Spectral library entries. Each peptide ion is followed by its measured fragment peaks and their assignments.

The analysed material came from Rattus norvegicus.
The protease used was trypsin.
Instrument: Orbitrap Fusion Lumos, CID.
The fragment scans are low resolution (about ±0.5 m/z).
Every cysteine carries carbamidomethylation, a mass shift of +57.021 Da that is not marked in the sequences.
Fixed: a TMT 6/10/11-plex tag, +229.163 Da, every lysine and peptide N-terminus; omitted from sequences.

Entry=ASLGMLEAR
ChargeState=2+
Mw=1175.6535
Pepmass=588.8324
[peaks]
229.1   63 <y2-NH3>
230.2   89
246.2   420 <y2>
370.1   70 <b2-H2O>
376.3   115
388.2   53 <b2>
433.3   66
435.7   70
473.3   117 <a3>
486.5   49
501.2   102 <b3>
504.3   77
509.4   94
510.4   64
517.4   58
531.3   88
538.9   207
544.4   61
556.8   78
558.4   91 <b4>
562.1   87
565.0   60
566.0   59
567.4   146
568.0   154
569.6   60
570.6   113
571.6   52
572.7   212
573.7   184
574.9   98
577.3   46
579.9   366 <prec-H2O^2+>
581.4   77
582.5   209
597.5   53
617.3   123
619.4   109 <y5>
630.9   87
676.3   98 <y6>
685.2   46
689.4   215 <b5>
695.8   59
696.9   56
732.3   63
739.2   86
740.6   60
747.4   61
789.4   61 <y7>
795.5   95
800.9   62
802.4   257 <b6>
803.5   202
804.5   67
876.4   155 <y8>
894.5   52
903.4   60
931.5   999 <b7>
932.4   47 <b7 13C>
947.5   95
1002.5   152 <b8>
1018.5   427
1019.5   80
1020.5   84
//
Estimated probability: 0.99

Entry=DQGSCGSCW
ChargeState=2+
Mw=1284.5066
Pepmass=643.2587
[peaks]
188.1   82
205.2   117 <y1>
248.1   26
345.2   47 <b1>
347.1   52 <y2-H2O>
348.1   25
365.1   341 <y2>
417.7   69
452.1   93 <y3>
460.9   134
469.7   59
473.3   82 <b2>
478.2   22
486.8   74
491.6   63
509.1   133 <y4>
523.4   64
527.3   31
529.3   22
530.2   86 <b3>
532.2   480
541.3   136
553.4   26
568.8   27
579.6   43
581.2   21
586.3   27
588.8   120
589.7   31
593.2   29
594.9   21
597.3   31
602.2   22
603.1   23
605.4   28
607.0   27
608.0   21
610.3   42
611.6   69
615.2   36
616.2   38
617.3   300 <b4>
620.5   62
621.3   43
622.9   28
625.2   443
626.5   55
629.2   26
631.1   28
632.0   22
634.3   999 <prec-H2O^2+>
669.2   262 <y5>
756.2   41 <y6>
777.3   232 <b5>
813.2   67 <y7>
830.4   26
834.3   185 <b6>
903.4   40 <b7-H2O>
921.4   547 <b7>
941.3   58 <y8>
990.4   25
1063.4   36 <b8-H2O>
1081.4   832 <b8>
1082.4   45 <b8 13C>
//
Estimated probability: 0.99

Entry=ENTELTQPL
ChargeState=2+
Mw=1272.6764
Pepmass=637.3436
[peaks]
229.2   304 <y2>
230.2   29
325.2   39
376.3   75
408.7   22
417.3   38
450.1   63
458.2   33
459.2   60
472.2   100
474.3   20
475.1   25
507.4   20
514.2   38
523.3   22
524.4   34
537.2   26
538.3   28
546.6   35
551.9   22
563.7   24
571.1   43
572.0   72
572.8   65
578.5   25
587.4   41
588.5   26
591.3   21
592.4   38
593.2   34
593.8   52
599.3   21
601.2   26
604.3   71
605.5   26
606.4   29
607.3   27
609.2   92
614.3   44
615.5   56
616.7   33
618.5   23
619.4   226
620.3   50
620.9   45
622.1   29
623.1   34
625.2   65
626.4   22
628.4   239 <prec-H2O^2+>
670.3   26
703.2   35
799.3   25 <b5-NH3>
816.4   68 <b5>
871.5   20
880.1   20
898.4   27
917.5   63 <b6>
1027.6   25 <b7-H2O>
1031.6   28
1045.5   999 <b7>
1046.7   38 <b7 13C>
1075.6   19
1099.4   22
//
Estimated probability: 0.95